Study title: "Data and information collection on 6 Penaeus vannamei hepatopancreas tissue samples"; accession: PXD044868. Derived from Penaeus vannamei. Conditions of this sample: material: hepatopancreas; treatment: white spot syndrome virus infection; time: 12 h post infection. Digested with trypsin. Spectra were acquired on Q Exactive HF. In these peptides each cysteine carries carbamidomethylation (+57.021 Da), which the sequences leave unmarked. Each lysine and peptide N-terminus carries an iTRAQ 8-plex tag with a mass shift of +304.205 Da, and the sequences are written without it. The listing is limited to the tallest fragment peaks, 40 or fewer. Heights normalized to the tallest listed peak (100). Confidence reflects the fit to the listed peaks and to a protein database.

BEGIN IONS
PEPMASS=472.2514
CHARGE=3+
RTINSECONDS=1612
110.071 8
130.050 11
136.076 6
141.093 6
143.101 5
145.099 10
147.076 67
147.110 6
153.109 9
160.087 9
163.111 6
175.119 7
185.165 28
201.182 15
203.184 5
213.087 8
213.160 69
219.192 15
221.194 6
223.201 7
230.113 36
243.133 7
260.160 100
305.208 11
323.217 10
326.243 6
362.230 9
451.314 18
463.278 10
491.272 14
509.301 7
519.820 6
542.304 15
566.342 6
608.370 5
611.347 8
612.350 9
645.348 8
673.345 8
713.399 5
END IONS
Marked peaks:
ion	m/z
y1 +R	175.119
y6	542.304
y7 +M	673.345
b1 +G	362.230
b2 +E	491.272
b4 +PG	645.348
a2	463.278
Peptide matches: {"GEPGPMGGVGPR": "good, 90%"}
Calculated mass: 1413.7341 Da
Error: -1.2 ppm
Matched intensity: 12%
Cleavages seen: 6 of 11
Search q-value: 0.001
Protein match: Putative collagen alpha-2(IV) chain-like (C7M84_013256, A0A3R7MSC2)
Position in protein: 138-149
Protein's organism: Penaeus vannamei
Stretches of unproven order: P3-G4, G7-P11